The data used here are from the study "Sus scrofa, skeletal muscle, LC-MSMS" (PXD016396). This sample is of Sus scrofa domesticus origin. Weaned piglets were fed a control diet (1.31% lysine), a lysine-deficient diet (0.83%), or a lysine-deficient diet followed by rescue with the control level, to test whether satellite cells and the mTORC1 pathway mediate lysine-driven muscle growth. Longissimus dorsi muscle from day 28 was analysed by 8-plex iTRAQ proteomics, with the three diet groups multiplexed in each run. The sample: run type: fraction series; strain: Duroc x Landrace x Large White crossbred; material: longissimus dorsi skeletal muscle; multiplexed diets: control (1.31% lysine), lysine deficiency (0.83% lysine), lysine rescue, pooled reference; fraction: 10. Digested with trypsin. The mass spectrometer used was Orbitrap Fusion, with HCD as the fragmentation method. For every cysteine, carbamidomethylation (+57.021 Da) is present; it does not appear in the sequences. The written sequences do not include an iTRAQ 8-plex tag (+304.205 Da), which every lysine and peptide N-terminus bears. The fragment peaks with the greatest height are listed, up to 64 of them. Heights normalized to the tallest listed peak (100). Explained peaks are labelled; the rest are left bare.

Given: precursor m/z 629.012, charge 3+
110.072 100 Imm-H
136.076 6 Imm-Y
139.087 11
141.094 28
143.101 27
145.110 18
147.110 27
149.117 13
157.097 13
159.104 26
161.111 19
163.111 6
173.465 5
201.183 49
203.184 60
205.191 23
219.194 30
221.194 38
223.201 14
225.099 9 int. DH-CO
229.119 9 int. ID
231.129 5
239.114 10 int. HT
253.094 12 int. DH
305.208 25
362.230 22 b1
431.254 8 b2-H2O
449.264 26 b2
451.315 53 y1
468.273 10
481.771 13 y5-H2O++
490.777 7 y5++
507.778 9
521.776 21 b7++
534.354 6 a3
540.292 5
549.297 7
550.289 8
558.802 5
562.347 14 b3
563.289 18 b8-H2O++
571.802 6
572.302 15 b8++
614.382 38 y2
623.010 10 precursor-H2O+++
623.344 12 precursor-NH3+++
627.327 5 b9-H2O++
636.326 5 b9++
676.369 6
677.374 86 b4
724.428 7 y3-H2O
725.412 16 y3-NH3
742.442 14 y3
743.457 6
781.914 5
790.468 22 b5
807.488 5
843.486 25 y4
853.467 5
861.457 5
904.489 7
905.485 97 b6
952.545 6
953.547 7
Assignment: GSIDIDHTQYK
Assignment confidence: 0.99
Competing matches: none
Calculated mass: 1884.0203 Da | Cleavages seen: 10 of 10 | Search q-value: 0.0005 | Neutral mass: 1884.014 Da | Peptide ends: one end was not made by the enzyme | Order not fixed by the main ion series: none